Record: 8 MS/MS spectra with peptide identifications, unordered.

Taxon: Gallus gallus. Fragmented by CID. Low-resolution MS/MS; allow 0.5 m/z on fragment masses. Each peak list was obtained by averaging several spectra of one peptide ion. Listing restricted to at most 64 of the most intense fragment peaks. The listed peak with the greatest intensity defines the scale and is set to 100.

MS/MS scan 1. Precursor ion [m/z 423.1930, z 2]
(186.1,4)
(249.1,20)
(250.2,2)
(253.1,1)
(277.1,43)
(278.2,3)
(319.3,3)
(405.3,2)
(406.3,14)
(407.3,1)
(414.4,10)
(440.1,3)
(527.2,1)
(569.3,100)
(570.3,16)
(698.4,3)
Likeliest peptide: FEYSSGR
Confidence in the match: 0.98
Lower-ranked matches: nothing close
Bond coverage: 4 of 6
Protein's organism: Gallus gallus
Order not shown by the fragments: S5-R7
Marked peaks:
(186.1,4) = unknown
(249.1,20) = a2
(250.2,2) = unknown
(253.1,1) = unknown
(277.1,43) = b2
(278.2,3) = unknown
(319.3,3) = y3
(405.3,2) = unknown
(406.3,14) = y4
(407.3,1) = y4 isotope
(414.4,10) = prec-H2O++
(440.1,3) = b3
(527.2,1) = b4
(569.3,100) = y5
(570.3,16) = y5 isotope
(698.4,3) = y6

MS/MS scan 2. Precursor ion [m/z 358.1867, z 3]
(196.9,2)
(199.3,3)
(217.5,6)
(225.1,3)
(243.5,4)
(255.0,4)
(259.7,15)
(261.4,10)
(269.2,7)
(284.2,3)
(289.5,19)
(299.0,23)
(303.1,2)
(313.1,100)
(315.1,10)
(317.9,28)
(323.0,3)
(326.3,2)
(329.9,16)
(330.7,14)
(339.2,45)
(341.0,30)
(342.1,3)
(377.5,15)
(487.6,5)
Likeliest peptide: VPAEVEAMAR
Confidence in the match: 0.90
Lower-ranked matches: nothing close
Bond coverage: 2 of 9
Order not shown by the fragments: V1-V5, A7-R10
Marked peaks:
(196.9,2) = unknown
(199.3,3) = unknown
(217.5,6) = unknown
(225.1,3) = unknown
(243.5,4) = unknown
(255.0,4) = unknown
(259.7,15) = unknown
(261.4,10) = unknown
(269.2,7) = unknown
(284.2,3) = unknown
(289.5,19) = y5++
(299.0,23) = unknown
(303.1,2) = unknown
(313.1,100) = b6++
(315.1,10) = unknown
(317.9,28) = unknown
(323.0,3) = unknown
(326.3,2) = unknown
(329.9,16) = y6-H2O++
(330.7,14) = unknown
(339.2,45) = unknown
(341.0,30) = unknown
(342.1,3) = unknown
(377.5,15) = unknown
(487.6,5) = unknown

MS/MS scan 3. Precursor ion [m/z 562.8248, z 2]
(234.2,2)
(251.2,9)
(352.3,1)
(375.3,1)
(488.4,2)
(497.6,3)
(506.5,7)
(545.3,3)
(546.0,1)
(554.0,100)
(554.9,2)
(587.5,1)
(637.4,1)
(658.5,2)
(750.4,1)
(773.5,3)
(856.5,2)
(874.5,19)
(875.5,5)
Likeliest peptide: IHTDAVLSLR
Confidence in the match: 0.99
Lower-ranked matches: nothing close
Bond coverage: 5 of 9
Order not shown by the fragments: D4-V6, S8-R10
Marked peaks:
(234.2,2) = b2-NH3
(251.2,9) = b2
(352.3,1) = b3
(375.3,1) = y3
(488.4,2) = y4
(497.6,3) = unknown
(506.5,7) = y9++
(545.3,3) = unknown
(546.0,1) = unknown
(554.0,100) = prec-H2O++
(554.9,2) = unknown
(587.5,1) = unknown
(637.4,1) = b6
(658.5,2) = unknown
(750.4,1) = unknown
(773.5,3) = y7
(856.5,2) = y8-H2O
(874.5,19) = y8
(875.5,5) = y8 isotope

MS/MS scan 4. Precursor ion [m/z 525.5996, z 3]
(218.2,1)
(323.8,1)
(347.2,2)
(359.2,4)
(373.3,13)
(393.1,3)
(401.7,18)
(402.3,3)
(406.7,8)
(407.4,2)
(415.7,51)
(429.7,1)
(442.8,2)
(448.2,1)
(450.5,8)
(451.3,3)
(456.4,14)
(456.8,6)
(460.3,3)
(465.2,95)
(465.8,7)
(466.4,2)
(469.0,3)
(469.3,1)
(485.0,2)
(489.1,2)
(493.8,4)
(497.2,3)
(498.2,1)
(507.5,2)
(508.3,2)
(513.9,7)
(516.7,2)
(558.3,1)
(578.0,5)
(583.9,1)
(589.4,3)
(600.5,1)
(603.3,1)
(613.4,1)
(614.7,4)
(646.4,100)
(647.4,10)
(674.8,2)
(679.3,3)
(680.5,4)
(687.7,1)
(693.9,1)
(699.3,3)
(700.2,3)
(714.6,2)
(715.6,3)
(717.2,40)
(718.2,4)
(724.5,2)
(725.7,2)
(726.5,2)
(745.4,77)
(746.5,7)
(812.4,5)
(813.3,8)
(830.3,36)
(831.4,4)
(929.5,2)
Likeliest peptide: NTC[+57.0215]LNNLVGELEAK
Confidence in the match: 0.99
Lower-ranked matches: nothing close
Bond coverage: 8 of 13
Order not shown by the fragments: N1-T2, C3-N6, A13-K14
Marked peaks:
(218.2,1) = unknown
(323.8,1) = unknown
(347.2,2) = y3
(359.2,4) = unknown
(373.3,13) = y7++
(393.1,3) = unknown
(401.7,18) = unknown
(402.3,3) = unknown
(406.7,8) = unknown
(407.4,2) = unknown
(415.7,51) = b7++
(429.7,1) = unknown
(442.8,2) = unknown
(448.2,1) = unknown
(450.5,8) = unknown
(451.3,3) = unknown
(456.4,14) = b8-H2O++
(456.8,6) = unknown
(460.3,3) = y4
(465.2,95) = b8++
(465.8,7) = unknown
(466.4,2) = unknown
(469.0,3) = unknown
(469.3,1) = unknown
(485.0,2) = unknown
(489.1,2) = unknown
(493.8,4) = b9++
(497.2,3) = unknown
(498.2,1) = unknown
(507.5,2) = unknown
(508.3,2) = unknown
(513.9,7) = unknown
(516.7,2) = unknown
(558.3,1) = unknown
(578.0,5) = unknown
(583.9,1) = unknown
(589.4,3) = y5
(600.5,1) = unknown
(603.3,1) = unknown
(613.4,1) = unknown
(614.7,4) = unknown
(646.4,100) = y6
(647.4,10) = y6 isotope
(674.8,2) = unknown
(679.3,3) = b12++
(680.5,4) = y12++
(687.7,1) = unknown
(693.9,1) = unknown
(699.3,3) = b6-H2O
(700.2,3) = unknown
(714.6,2) = unknown
(715.6,3) = unknown
(717.2,40) = b6
(718.2,4) = b6 isotope
(724.5,2) = unknown
(725.7,2) = unknown
(726.5,2) = unknown
(745.4,77) = y7
(746.5,7) = y7 isotope
(812.4,5) = b7-H2O
(813.3,8) = b7-NH3
(830.3,36) = b7
(831.4,4) = b7 isotope
(929.5,2) = unknown

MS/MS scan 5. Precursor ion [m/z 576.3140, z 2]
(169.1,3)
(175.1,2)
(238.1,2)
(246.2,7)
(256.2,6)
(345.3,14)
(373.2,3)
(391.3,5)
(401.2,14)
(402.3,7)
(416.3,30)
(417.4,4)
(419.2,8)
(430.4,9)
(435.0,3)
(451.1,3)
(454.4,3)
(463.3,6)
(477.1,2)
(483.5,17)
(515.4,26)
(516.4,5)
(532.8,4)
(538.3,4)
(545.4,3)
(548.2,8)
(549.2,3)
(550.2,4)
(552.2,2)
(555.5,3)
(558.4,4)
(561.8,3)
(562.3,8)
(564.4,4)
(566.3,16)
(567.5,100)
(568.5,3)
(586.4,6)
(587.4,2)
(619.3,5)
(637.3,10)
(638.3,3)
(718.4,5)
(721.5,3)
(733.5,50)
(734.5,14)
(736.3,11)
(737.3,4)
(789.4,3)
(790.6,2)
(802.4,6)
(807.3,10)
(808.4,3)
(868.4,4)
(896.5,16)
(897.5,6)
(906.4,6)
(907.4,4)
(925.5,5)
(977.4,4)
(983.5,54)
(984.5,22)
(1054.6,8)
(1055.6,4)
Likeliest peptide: PASYFAVAVAR
Confidence in the match: 0.99
Lower-ranked matches: nothing close
Bond coverage: 10 of 10
Protein's organism: Gallus gallus
Order not shown by the fragments: none
Marked peaks:
(169.1,3) = b2
(175.1,2) = y1
(238.1,2) = b3-H2O
(246.2,7) = y2
(256.2,6) = b3
(345.3,14) = y3
(373.2,3) = unknown
(391.3,5) = a4
(401.2,14) = b4-H2O
(402.3,7) = unknown
(416.3,30) = y4
(417.4,4) = y4 isotope
(419.2,8) = b4
(430.4,9) = unknown
(435.0,3) = unknown
(451.1,3) = unknown
(454.4,3) = unknown
(463.3,6) = unknown
(477.1,2) = unknown
(483.5,17) = y9-H2O++
(515.4,26) = y5
(516.4,5) = y5 isotope
(532.8,4) = unknown
(538.3,4) = a5
(545.4,3) = unknown
(548.2,8) = b5-H2O
(549.2,3) = b5-H2O isotope
(550.2,4) = unknown
(552.2,2) = unknown
(555.5,3) = unknown
(558.4,4) = unknown
(561.8,3) = unknown
(562.3,8) = unknown
(564.4,4) = unknown
(566.3,16) = b5
(567.5,100) = prec-H2O++
(568.5,3) = unknown
(586.4,6) = y6
(587.4,2) = y6 isotope
(619.3,5) = b6-H2O
(637.3,10) = b6
(638.3,3) = b6 isotope
(718.4,5) = b7-H2O
(721.5,3) = unknown
(733.5,50) = y7
(734.5,14) = y7 isotope
(736.3,11) = b7
(737.3,4) = b7 isotope
(789.4,3) = b8-H2O
(790.6,2) = unknown
(802.4,6) = unknown
(807.3,10) = b8
(808.4,3) = b8 isotope
(868.4,4) = unknown
(896.5,16) = y8
(897.5,6) = y8 isotope
(906.4,6) = unknown
(907.4,4) = unknown
(925.5,5) = unknown
(977.4,4) = unknown
(983.5,54) = y9
(984.5,22) = y9 isotope
(1054.6,8) = y10
(1055.6,4) = y10 isotope

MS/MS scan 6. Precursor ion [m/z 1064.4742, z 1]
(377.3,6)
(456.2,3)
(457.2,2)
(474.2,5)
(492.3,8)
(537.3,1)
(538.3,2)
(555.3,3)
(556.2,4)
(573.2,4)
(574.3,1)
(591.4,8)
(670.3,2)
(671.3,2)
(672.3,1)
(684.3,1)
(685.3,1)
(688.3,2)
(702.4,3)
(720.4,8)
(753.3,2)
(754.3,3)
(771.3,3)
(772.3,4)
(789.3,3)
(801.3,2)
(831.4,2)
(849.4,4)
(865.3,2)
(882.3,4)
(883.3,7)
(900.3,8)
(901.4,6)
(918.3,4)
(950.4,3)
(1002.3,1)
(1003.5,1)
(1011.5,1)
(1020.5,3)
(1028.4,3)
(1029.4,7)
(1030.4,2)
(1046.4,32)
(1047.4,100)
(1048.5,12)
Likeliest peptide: NTEEVDTEK
Confidence in the match: 0.99
Lower-ranked matches: nothing close
Bond coverage: 0 of 8
Order not shown by the fragments: N1-K9
Marked peaks:
(377.3,6) = unknown
(456.2,3) = b4-H2O
(457.2,2) = unknown
(474.2,5) = unknown
(492.3,8) = unknown
(537.3,1) = unknown
(538.3,2) = unknown
(555.3,3) = b5-H2O
(556.2,4) = unknown
(573.2,4) = unknown
(574.3,1) = unknown
(591.4,8) = unknown
(670.3,2) = unknown
(671.3,2) = unknown
(672.3,1) = unknown
(684.3,1) = unknown
(685.3,1) = unknown
(688.3,2) = unknown
(702.4,3) = unknown
(720.4,8) = unknown
(753.3,2) = unknown
(754.3,3) = unknown
(771.3,3) = unknown
(772.3,4) = unknown
(789.3,3) = unknown
(801.3,2) = unknown
(831.4,2) = unknown
(849.4,4) = unknown
(865.3,2) = unknown
(882.3,4) = unknown
(883.3,7) = unknown
(900.3,8) = unknown
(901.4,6) = unknown
(918.3,4) = unknown
(950.4,3) = unknown
(1002.3,1) = unknown
(1003.5,1) = unknown
(1011.5,1) = unknown
(1020.5,3) = unknown
(1028.4,3) = unknown
(1029.4,7) = unknown
(1030.4,2) = unknown
(1046.4,32) = prec-H2O
(1047.4,100) = prec-NH3
(1048.5,12) = unknown

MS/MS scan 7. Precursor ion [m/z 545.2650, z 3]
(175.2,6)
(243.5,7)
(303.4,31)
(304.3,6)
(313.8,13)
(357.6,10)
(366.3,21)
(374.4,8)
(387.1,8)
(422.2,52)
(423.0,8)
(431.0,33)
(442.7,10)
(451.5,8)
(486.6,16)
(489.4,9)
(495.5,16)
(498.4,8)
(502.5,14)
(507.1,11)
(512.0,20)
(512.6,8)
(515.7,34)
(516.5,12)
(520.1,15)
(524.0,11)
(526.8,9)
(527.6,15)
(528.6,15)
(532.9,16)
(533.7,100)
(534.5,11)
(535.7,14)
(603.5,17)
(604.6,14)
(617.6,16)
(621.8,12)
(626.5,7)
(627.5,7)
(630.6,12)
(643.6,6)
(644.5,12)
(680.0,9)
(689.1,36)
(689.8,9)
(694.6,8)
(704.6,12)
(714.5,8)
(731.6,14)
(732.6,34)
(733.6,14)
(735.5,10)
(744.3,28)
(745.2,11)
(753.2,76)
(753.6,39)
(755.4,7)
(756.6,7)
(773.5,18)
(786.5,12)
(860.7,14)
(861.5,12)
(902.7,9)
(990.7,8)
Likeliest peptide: ESALENEEEELTLK
Confidence in the match: 0.90
Lower-ranked matches: nothing close
Bond coverage: 6 of 13
Protein's organism: Gallus gallus
Order not shown by the fragments: S2-L4, E5-N6, E10-K14
Marked peaks:
(175.2,6) = unknown
(243.5,7) = unknown
(303.4,31) = unknown
(304.3,6) = unknown
(313.8,13) = unknown
(357.6,10) = unknown
(366.3,21) = unknown
(374.4,8) = unknown
(387.1,8) = unknown
(422.2,52) = unknown
(423.0,8) = unknown
(431.0,33) = unknown
(442.7,10) = unknown
(451.5,8) = unknown
(486.6,16) = unknown
(489.4,9) = unknown
(495.5,16) = unknown
(498.4,8) = unknown
(502.5,14) = unknown
(507.1,11) = unknown
(512.0,20) = unknown
(512.6,8) = unknown
(515.7,34) = unknown
(516.5,12) = unknown
(520.1,15) = unknown
(524.0,11) = unknown
(526.8,9) = unknown
(527.6,15) = unknown
(528.6,15) = unknown
(532.9,16) = unknown
(533.7,100) = unknown
(534.5,11) = unknown
(535.7,14) = unknown
(603.5,17) = y5
(604.6,14) = unknown
(617.6,16) = y10++
(621.8,12) = unknown
(626.5,7) = b6-H2O
(627.5,7) = unknown
(630.6,12) = unknown
(643.6,6) = unknown
(644.5,12) = b6
(680.0,9) = unknown
(689.1,36) = unknown
(689.8,9) = unknown
(694.6,8) = unknown
(704.6,12) = unknown
(714.5,8) = y6-H2O
(731.6,14) = unknown
(732.6,34) = y6
(733.6,14) = y6 isotope
(735.5,10) = b13-H2O++
(744.3,28) = unknown
(745.2,11) = unknown
(753.2,76) = y13++
(753.6,39) = unknown
(755.4,7) = b7-H2O
(756.6,7) = unknown
(773.5,18) = b7
(786.5,12) = unknown
(860.7,14) = unknown
(861.5,12) = unknown
(902.7,9) = b8
(990.7,8) = y8

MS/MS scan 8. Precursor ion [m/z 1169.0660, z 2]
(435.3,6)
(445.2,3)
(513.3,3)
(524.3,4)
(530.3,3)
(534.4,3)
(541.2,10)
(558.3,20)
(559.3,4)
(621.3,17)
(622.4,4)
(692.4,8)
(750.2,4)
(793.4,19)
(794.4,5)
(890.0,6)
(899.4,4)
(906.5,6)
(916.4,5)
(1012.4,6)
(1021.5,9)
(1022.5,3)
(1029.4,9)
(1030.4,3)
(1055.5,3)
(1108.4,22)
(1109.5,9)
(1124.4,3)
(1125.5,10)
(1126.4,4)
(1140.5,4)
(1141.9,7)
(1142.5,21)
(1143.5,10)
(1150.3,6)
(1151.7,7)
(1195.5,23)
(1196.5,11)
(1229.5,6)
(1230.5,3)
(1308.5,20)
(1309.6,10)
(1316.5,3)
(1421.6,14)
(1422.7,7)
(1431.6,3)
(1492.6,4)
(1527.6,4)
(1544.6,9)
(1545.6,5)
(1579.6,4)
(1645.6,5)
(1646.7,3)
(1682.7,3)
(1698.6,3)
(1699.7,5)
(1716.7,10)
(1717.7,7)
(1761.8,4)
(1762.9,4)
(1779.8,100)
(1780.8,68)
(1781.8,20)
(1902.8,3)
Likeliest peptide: NLCNIPCSALLSSDITASVNCAK
Confidence in the match: 0.99
Lower-ranked matches: nothing close
Bond coverage: 17 of 22
Protein's organism: Gallus gallus
Order not shown by the fragments: N1-L2, C3-N4, N20-K23
Marked peaks:
(435.3,6) = y4
(445.2,3) = b4
(513.3,3) = unknown
(524.3,4) = unknown
(530.3,3) = a5
(534.4,3) = y5
(541.2,10) = b5-NH3
(558.3,20) = b5
(559.3,4) = b5 isotope
(621.3,17) = y6
(622.4,4) = y6 isotope
(692.4,8) = y7
(750.2,4) = unknown
(793.4,19) = y8
(794.4,5) = y8 isotope
(890.0,6) = unknown
(899.4,4) = b9-NH3
(906.5,6) = y9
(916.4,5) = b9
(1012.4,6) = b10-NH3
(1021.5,9) = y10
(1022.5,3) = y10 isotope
(1029.4,9) = b10
(1030.4,3) = b10 isotope
(1055.5,3) = y21++
(1108.4,22) = y11
(1109.5,9) = y11 isotope
(1124.4,3) = b11-H2O
(1125.5,10) = b11-NH3
(1126.4,4) = b11-NH3 isotope
(1140.5,4) = unknown
(1141.9,7) = unknown
(1142.5,21) = b11
(1143.5,10) = b11 isotope
(1150.3,6) = unknown
(1151.7,7) = unknown
(1195.5,23) = y12
(1196.5,11) = y12 isotope
(1229.5,6) = b12
(1230.5,3) = b12 isotope
(1308.5,20) = y13
(1309.6,10) = y13 isotope
(1316.5,3) = b13
(1421.6,14) = y14
(1422.7,7) = y14 isotope
(1431.6,3) = b14
(1492.6,4) = y15
(1527.6,4) = b15-NH3
(1544.6,9) = b15
(1545.6,5) = b15 isotope
(1579.6,4) = y16
(1645.6,5) = b16
(1646.7,3) = b16 isotope
(1682.7,3) = y17
(1698.6,3) = unknown
(1699.7,5) = b17-NH3
(1716.7,10) = b17
(1717.7,7) = b17 isotope
(1761.8,4) = y18-H2O
(1762.9,4) = unknown
(1779.8,100) = y18
(1780.8,68) = y18 isotope
(1781.8,20) = unknown
(1902.8,3) = b19